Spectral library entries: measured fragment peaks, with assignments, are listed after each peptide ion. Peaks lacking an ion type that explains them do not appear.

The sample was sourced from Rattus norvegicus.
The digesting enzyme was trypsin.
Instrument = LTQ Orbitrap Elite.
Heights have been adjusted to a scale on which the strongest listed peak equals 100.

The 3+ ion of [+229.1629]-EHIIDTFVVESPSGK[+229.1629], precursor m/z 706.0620
(460.756,100) <b(6)-18^2>
(617.382,92) <y(4)>
(469.761,56) <b(6)^2>
(419.237,56) <b(5)^2>
(230.170,50) <whole tag>
(704.414,44) <y(5)>
(496.272,39) <b(2)>
(609.356,35) <b(3)>
(520.329,32) <y(3)>
(833.458,28) <y(6)>
(120.082,24) <Imm-F>
(376.276,24) <y(1)>
(433.297,21) <y(2)>
(309.195,19) <y(4)^2>
(534.290,18) <b(7)-18^2>
(837.467,17) <b(5)>
(305.182,16) <b(3)^2>
(938.515,16) <b(6)>
(722.439,14) <b(4)>
(1085.586,14) <b(7)>
(543.295,14) <b(7)^2>
(932.528,13) <y(7)>
(920.508,13) <b(6)-18>
(361.724,11) <b(4)^2>
(1184.659,9) <b(8)>
(815.446,8) <y(6)-18>
(229.118,8) <int(ID)>
(359.212,8) <b(1)>
(157.097,8) <int(SP-28)>
(592.830,7) <b(8)^2>
(581.361,7) <a(3)>
(185.092,6) <int(SP)>
(217.082,5) <int(DT)>
(110.072,5) <Imm-H>
(201.123,5) <int(ID-28)>
(1031.594,5) <y(8)>
(352.711,4) <y(5)^2>
(1057.590,4) <a(7)>
Conf.: almost certain

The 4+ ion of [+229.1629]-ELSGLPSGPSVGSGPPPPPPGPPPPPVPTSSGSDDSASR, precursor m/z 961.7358
(729.435,100) <b(5)>
(616.351,27) <b(4)>
(970.542,20) <b(8)>
(730.338,20) <y(15)^2>
(446.240,18) <int(PPPPG)>
(701.441,18) <a(5)>
(420.219,17) <y(4)>
(349.187,15) <int(GPPP)>
(535.247,15) <y(5)>
(195.113,15) <int(PP)>
(252.135,13) <int(GPP)>
(827.392,13) <y(17)^2>
(543.293,13) <int(PPPPPG)>
(968.391,12) <y(10)>
(583.751,11) <y(12)^2>
(224.103,10) <int(PSG-18)>
(167.118,9) <int(PP-28)>
(778.862,8) <y(16)^2>
(1069.438,7) <y(11)>
(472.297,7) <b(2)>
(294.182,6) <int(PPV)>
(157.097,6) <int(VG)>
(391.236,6) <int(PPPV)>
(242.114,6) <int(PSG)>
(171.113,5) <int(GL)>
(185.092,5) <int(PS)>
(359.214,5) <b(1)>
(559.334,5) <b(3)>
(155.082,5) <int(GP)>
(426.201,5) <int(PSGPS)>
(175.119,4) <y(1)>
Conf.: almost certain

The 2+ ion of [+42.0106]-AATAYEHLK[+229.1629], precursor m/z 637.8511
(376.276,100) <y(1)>
(268.129,78) <b(3)-18>
(489.360,74) <y(2)>
(230.170,72) <whole tag>
(339.166,57) <b(4)-18>
(626.419,50) <y(3)>
(110.071,37) <Imm-H>
(755.462,32) <y(4)>
(286.140,31) <b(3)>
(185.092,30) <b(2)>
(357.177,24) <b(4)>
(918.524,22) <y(5)>
(136.076,17) <Imm-Y>
(989.564,13) <y(6)>
(145.097,12) <int(AT-28)>
(155.081,11) <int(AT-18)>
(369.229,9) <y(4)-18^2>
(459.766,9) <y(5)^2>
(267.109,8) <int(EH)>
(430.172,7) <int(YEH)>
(207.113,7) <int(AY-28)>
(737.449,7) <y(4)-18>
(258.145,6) <a(3)>
(520.241,6) <b(5)>
(251.150,6) <int(HL)>
(173.092,6) <int(AT)>
(378.235,5) <y(4)^2>
(157.097,5) <a(2)>
(223.155,5) <int(HL-28)>
(249.098,5) <int(EH-18)>
(293.113,4) <int(YE)>
(239.114,4) <int(EH-28)>
(114.055,4) <b(1)>
(786.343,4) <b(7)>
(235.107,3) <int(AY)>
Conf.: almost certain